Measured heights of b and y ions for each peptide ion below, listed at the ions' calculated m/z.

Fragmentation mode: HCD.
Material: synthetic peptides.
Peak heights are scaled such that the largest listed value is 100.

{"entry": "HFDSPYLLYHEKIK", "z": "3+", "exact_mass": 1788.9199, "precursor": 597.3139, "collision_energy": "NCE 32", "mz": [147.113, 260.197, 285.135, 292.627, 327.700, 400.162, 409.232, 487.194, 517.334, 652.374, 654.393, 695.890, 701.825, 747.310, 817.457, 822.414, 826.938, 860.394, 930.541, 973.478, 1043.625, 1136.541], "intensity": [73, 24, 47, 7, 24, 8, 21, 45, 28, 24, 47, 17, 8, 100, 65, 19, 15, 67, 48, 21, 10, 18], "ion": ["y1", "y2", "b2", "b5++", "y5++", "b3", "y6++", "b4", "y4", "y10++", "y5", "y11++", "b11++", "b6", "y6", "b13++", "y13++", "b7", "y7", "b8", "y8", "b9"]}

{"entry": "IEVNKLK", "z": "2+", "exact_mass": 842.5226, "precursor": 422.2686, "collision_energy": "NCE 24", "mz": [147.113, 243.134, 260.197, 301.205, 365.727, 388.292, 456.245, 502.335, 584.340, 601.403, 697.424, 730.446], "intensity": [10, 77, 4, 3, 12, 4, 1, 19, 4, 100, 5, 53], "ion": ["y1", "b2", "y2", "y5++", "y6++", "y3", "b4", "y4", "b5", "y5", "b6", "y6"]}

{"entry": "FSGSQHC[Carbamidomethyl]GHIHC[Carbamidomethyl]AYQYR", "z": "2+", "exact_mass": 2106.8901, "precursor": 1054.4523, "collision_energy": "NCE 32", "mz": [175.119, 292.129, 338.182, 466.241, 629.304, 644.279, 700.341, 732.817, 740.304, 801.346, 804.309, 860.372, 865.375, 885.865, 908.891, 937.402, 967.396, 980.918, 997.431, 1110.515, 1111.474, 1247.574, 1304.595, 1464.626, 1601.685], "intensity": [28, 5, 13, 19, 15, 25, 21, 19, 6, 41, 22, 44, 6, 7, 5, 21, 6, 16, 100, 44, 51, 19, 45, 39, 18], "ion": ["y1", "b3", "y2", "y3", "y4", "b6", "y5", "y11++", "b13++", "y12++", "b7", "y6", "y13++", "b15++", "y14++", "y15++", "b16++", "y16++", "y7", "y8", "b10", "y9", "y10", "y11", "y12"]}

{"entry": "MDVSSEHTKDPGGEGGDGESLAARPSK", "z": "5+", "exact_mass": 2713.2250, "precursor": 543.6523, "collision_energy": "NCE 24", "mz": [147.113, 247.075, 315.190, 331.198, 346.143, 371.732, 377.532, 396.539, 415.248, 415.546, 428.856, 479.769, 487.299, 490.877, 508.280, 509.884, 528.925, 558.336, 565.743, 565.794, 567.234, 567.268, 586.241, 594.304, 609.966, 622.815, 629.255, 629.373, 643.648, 658.266, 671.291, 687.336, 689.335, 715.847, 732.349, 735.812, 742.457, 744.358, 761.360, 764.323, 790.370, 792.884, 829.489, 878.858, 943.379, 986.895], "intensity": [5, 91, 14, 9, 9, 16, 5, 2, 36, 11, 2, 7, 7, 16, 39, 7, 57, 34, 7, 25, 5, 5, 7, 27, 5, 100, 9, 68, 18, 7, 11, 11, 14, 16, 5, 11, 9, 9, 9, 2, 50, 18, 7, 9, 11, 2], "ion": ["y1", "b2", "y6++", "y3", "b3", "y7++", "y11+++", "y12+++", "y8++", "y13+++", "b12+++", "y9++", "y4", "b14+++", "y10++", "b15+++", "y17+++", "y5", "b10++", "y11++", "b17+++", "y18+++", "b18+++", "y12++", "y19+++", "y13++", "b19+++", "y6", "y20+++", "b20+++", "b13++", "y14++", "y21+++", "y15++", "y22+++", "b14++", "y7", "y16++", "y23+++", "b15++", "y24+++", "y17++", "y8", "b18++", "b19++", "b20++"]}

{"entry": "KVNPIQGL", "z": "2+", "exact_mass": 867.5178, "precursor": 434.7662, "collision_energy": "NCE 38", "mz": [132.102, 189.123, 228.171, 317.182, 342.214, 439.266, 527.319, 552.350, 680.409, 737.430], "intensity": [100, 58, 8, 7, 70, 33, 3, 25, 3, 3], "ion": ["y1", "y2", "b2", "y3", "b3", "b4", "y5", "b5", "b6", "b7"]}

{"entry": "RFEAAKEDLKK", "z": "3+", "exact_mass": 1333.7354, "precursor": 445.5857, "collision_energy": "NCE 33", "mz": [147.113, 252.632, 275.208, 304.177, 380.732, 388.292, 416.250, 416.719, 433.219, 451.769, 474.233, 503.319, 504.257, 530.775, 575.294, 589.824, 594.822, 632.361, 703.389, 760.456, 831.493, 832.431, 947.458, 1060.542], "intensity": [56, 1, 21, 11, 8, 21, 4, 25, 54, 3, 62, 15, 70, 12, 100, 2, 22, 37, 24, 11, 4, 7, 42, 10], "ion": ["y1", "b4++", "y2", "b2", "y6++", "y3", "y7++", "b7++", "b3", "y8++", "b8++", "y4", "b4", "b9++", "b5", "y10++", "b10++", "y5", "b6", "y6", "y7", "b7", "b8", "b9"]}

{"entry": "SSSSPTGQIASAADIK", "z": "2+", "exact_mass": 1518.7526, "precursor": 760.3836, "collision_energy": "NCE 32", "mz": [147.113, 175.071, 260.197, 262.103, 349.135, 375.224, 446.261, 517.298, 537.793, 586.320, 604.330, 629.836, 675.367, 732.316, 788.451, 845.400, 916.510, 973.531, 1074.579, 1171.632, 1258.664, 1260.570, 1345.696], "intensity": [19, 32, 41, 7, 7, 8, 10, 12, 3, 82, 28, 14, 55, 3, 37, 2, 12, 48, 27, 100, 6, 4, 3], "ion": ["y1", "b2", "y2", "b3", "b4", "y3", "y4", "y5", "y11++", "y12++", "y6", "y13++", "y7", "b8", "y8", "b9", "y9", "y10", "y11", "y12", "y13", "b14", "y14"]}

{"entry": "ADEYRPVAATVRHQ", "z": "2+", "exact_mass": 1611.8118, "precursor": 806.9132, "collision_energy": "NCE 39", "mz": [147.076, 187.071, 284.135, 316.114, 440.236, 451.722, 479.177, 487.241, 489.778, 539.305, 567.828, 635.278, 640.353, 649.360, 665.349, 711.390, 713.881, 733.879, 782.427, 831.400, 881.495, 902.437, 973.474, 978.548, 1074.521, 1173.590], "intensity": [25, 38, 43, 45, 9, 4, 5, 3, 5, 8, 4, 34, 9, 34, 42, 16, 43, 11, 29, 5, 13, 8, 11, 100, 16, 13], "ion": ["y1", "b2", "y2", "b3", "y3", "b8++", "b4", "b9++", "y9++", "y4", "y10++", "b5", "y5", "y11++", "b12++", "y6", "y12++", "b13++", "y7", "b7", "y8", "b8", "b9", "y9", "b10", "b11"]}

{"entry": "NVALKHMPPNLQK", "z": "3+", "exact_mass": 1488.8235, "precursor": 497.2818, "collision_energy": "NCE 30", "mz": [147.113, 214.119, 275.171, 285.156, 300.179, 332.200, 348.706, 388.255, 397.721, 398.240, 414.226, 482.755, 502.298, 546.803, 551.795, 599.351, 603.345, 608.337, 638.863, 663.394, 688.398, 696.404, 794.434, 827.444, 964.503], "intensity": [19, 20, 6, 9, 1, 4, 41, 2, 2, 1, 1, 17, 3, 9, 5, 27, 10, 7, 76, 2, 9, 100, 10, 20, 13], "ion": ["y1", "b2", "y2", "b3", "y5++", "b6++", "y6++", "y3", "b7++", "b4", "y7++", "y8++", "y4", "y9++", "b10++", "y5", "y10++", "b11++", "y11++", "b6", "y12++", "y6", "b7", "y7", "y8"]}

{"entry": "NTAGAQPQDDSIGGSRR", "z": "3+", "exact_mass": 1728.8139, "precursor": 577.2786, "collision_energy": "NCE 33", "mz": [175.119, 216.098, 287.135, 344.156, 366.709, 415.194, 424.223, 481.736, 532.295, 545.765, 594.292, 658.321, 693.840, 722.350, 732.411, 757.869, 808.393, 847.438, 1187.576], "intensity": [4, 27, 4, 2, 9, 2, 11, 2, 2, 2, 88, 10, 14, 92, 10, 100, 5, 8, 3], "ion": ["y1", "b2", "b3", "b4", "y7++", "b5", "y8++", "y9++", "y5", "y10++", "y11++", "y12++", "y13++", "y14++", "y7", "y15++", "y16++", "y8", "y11"]}

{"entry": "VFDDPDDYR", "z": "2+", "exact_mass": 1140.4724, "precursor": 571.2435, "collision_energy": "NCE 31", "mz": [175.119, 247.144, 333.148, 338.182, 362.171, 390.662, 453.209, 477.198, 521.709, 568.236, 665.289, 780.316, 895.343, 1042.411], "intensity": [17, 24, 6, 36, 8, 2, 8, 6, 4, 4, 100, 22, 82, 24], "ion": ["y1", "b2", "y5++", "y2", "b3", "y6++", "y3", "b4", "y8++", "y4", "y5", "y6", "y7", "y8"]}

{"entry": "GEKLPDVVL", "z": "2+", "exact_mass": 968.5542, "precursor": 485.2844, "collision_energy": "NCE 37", "mz": [132.102, 187.071, 231.170, 263.155, 315.166, 320.669, 370.203, 428.250, 542.318, 640.330, 739.398, 783.497, 838.467], "intensity": [73, 8, 33, 2, 27, 3, 2, 100, 2, 58, 65, 1, 4], "ion": ["y1", "b2", "y2", "b5++", "b3", "b6++", "b7++", "b4", "y5", "b6", "b7", "y7", "b8"]}